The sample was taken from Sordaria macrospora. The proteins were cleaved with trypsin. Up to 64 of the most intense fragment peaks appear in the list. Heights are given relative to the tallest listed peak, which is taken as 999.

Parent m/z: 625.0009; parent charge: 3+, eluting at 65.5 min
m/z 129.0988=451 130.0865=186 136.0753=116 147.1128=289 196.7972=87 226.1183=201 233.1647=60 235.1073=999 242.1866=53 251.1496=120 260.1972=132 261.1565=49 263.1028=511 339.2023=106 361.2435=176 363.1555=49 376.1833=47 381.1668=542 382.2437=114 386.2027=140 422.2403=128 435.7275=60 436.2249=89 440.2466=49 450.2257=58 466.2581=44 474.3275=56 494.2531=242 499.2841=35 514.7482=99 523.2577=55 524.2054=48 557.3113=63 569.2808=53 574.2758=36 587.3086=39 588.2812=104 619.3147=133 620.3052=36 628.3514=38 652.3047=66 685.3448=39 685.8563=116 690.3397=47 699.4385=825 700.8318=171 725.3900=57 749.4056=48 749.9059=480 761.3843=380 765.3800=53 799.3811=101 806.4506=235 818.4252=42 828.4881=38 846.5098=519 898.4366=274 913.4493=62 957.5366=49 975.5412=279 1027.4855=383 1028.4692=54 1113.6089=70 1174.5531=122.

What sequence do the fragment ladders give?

The 3+ precursor ion, m/z 625.0009, has neutral mass 1871.981 Da.

Here is the y series, read from the C-terminus and starting from water plus a proton (19.018):
y1 147.1128: +128.0950 = K
y2 260.1972: +113.0844 = L/I
y3 361.2435: +101.0463 = T
y4 474.3275: +113.0840 = L/I
y6 699.4385: +225.1110 = a gap that may be P + Q (this step gives no order)
y7 846.5098: +147.0713 = F
y8 975.5412: +129.0314 = E
Difference between MH+ and the last y ion: 897.45 = a stretch of undetermined residues

b ladder from the N-terminus, baseline proton = 1.007:
b2 263.1028: +262.0955 = a gap that may be D + F, or M + M (this step gives no order)
b3 376.1833: +113.0805 = L/I
b5 619.3147: +243.1314 = a gap that may be D + K, or R + S (this step gives no order)
b6 690.3397: +71.0250 = A
b7 761.3843: +71.0446 = A
b8 898.4366: +137.0523 = H
b9 1027.4855: +129.0489 = E
b10 1174.5531: +147.0676 = F

Reading, N- to C-terminus: [262.0955]L[243.1314]AAHEF[225.1110]LTLK (unresolved stretches are given as masses). I and L are not distinguished.

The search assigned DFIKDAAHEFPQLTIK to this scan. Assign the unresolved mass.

DF accounts for the 262.0955 gap (calc. 262.095).
KD accounts for the 243.1314 gap (calc. 243.122).
PQ accounts for the 225.1110 gap (calc. 225.111).
The peptide's calculated mass is 1871.978 Da.

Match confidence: confident
Annotation:
m/z 235.11: a2
m/z 699.44: y6
m/z 846.51: y7
m/z 263.10: b2
m/z 1027.49: b9
m/z 761.38: b7
m/z 147.11: y1
m/z 975.54: y8
m/z 898.44: b8
m/z 226.12: int PQ
m/z 130.09: y1-NH3
m/z 361.24: y3
m/z 386.20: int KDAA
m/z 619.31: b5
m/z 260.20: y2
m/z 1174.55: b10
m/z 339.20: int PQL
m/z 474.33: y4
m/z 242.19: y2-H2O
m/z 957.54: y8-H2O
m/z 440.25: int PQLT
m/z 749.41: y13^2
m/z 690.34: b6
m/z 376.18: b3
m/z 828.49: y7-H2O